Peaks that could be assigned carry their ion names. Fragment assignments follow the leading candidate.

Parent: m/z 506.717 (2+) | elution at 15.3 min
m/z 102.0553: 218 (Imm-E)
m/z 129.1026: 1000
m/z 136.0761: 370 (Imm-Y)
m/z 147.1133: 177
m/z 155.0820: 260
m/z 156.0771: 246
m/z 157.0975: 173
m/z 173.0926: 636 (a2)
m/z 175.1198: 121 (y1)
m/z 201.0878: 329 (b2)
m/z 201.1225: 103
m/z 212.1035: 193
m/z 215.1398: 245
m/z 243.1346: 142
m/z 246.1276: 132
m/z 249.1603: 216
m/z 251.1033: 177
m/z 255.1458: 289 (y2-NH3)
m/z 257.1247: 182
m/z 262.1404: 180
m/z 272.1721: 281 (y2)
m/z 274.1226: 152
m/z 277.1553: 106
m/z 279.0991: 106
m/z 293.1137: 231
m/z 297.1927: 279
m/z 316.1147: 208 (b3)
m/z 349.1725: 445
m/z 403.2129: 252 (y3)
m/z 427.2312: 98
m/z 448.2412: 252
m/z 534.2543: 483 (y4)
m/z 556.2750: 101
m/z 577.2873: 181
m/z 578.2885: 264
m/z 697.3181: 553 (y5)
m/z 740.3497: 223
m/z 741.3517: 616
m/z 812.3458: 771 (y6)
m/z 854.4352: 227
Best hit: AEDYMMPR, near certain
Cleavages seen: 6 of 7 | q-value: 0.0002 | Order taken from the database: A1-E2

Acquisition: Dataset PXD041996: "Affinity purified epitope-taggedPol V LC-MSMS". Origin (species): Arabidopsis thaliana. RNA polymerase V was affinity purified from an Arabidopsis thaliana T87 cell line stably expressing FLAG-tagged NRPE1 and analysed by LC-MS/MS to confirm its subunit composition, supporting a cryo-EM structure of the Pol V elongation complex bound to KTF1. A single run was acquired. Recorded for this sample: strain: T87 cell line; material: cultured cells; genotype: stably expressing 3xFLAG-10xHis-NRPE1 and GFP; extract: anti-FLAG affinity purified Pol V complex; medium: JPL3 medium. The sample was digested using trypsin. The peptide ions were fragmented by HCD; the mass spectrometer was Q Exactive.